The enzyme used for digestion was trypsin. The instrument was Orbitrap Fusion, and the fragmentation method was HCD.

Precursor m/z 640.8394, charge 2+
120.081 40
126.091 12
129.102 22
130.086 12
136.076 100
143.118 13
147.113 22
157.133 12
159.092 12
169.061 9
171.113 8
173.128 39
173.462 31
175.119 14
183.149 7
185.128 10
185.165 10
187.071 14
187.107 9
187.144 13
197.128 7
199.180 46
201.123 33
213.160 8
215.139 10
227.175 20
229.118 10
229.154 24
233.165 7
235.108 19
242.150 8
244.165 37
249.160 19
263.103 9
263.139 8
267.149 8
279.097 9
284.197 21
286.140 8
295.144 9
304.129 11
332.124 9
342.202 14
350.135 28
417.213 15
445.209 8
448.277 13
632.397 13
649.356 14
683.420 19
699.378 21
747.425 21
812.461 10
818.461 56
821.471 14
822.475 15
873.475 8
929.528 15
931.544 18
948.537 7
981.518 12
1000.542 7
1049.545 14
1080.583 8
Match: EGYIADAISTLK
Probability correct: 0.99
Monoisotopic mass: 1279.6660 Da
Precursor mass error: -1.4 ppm
Bonds covered: 7 of 11
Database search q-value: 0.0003
Precursor neutral mass: 1279.664 Da
Annotated peaks: {"147.113": "y1", "448.277": "y4", "632.397": "y6", "747.425": "y7", "818.461": "y8", "931.544": "y9", "187.071": "b2", "350.135": "b3", "129.102": "y1-H2O", "130.086": "y1-NH3", "169.061": "b2-H2O", "332.124": "b3-H2O", "445.209": "b4-H2O", "136.076": "imm Y"}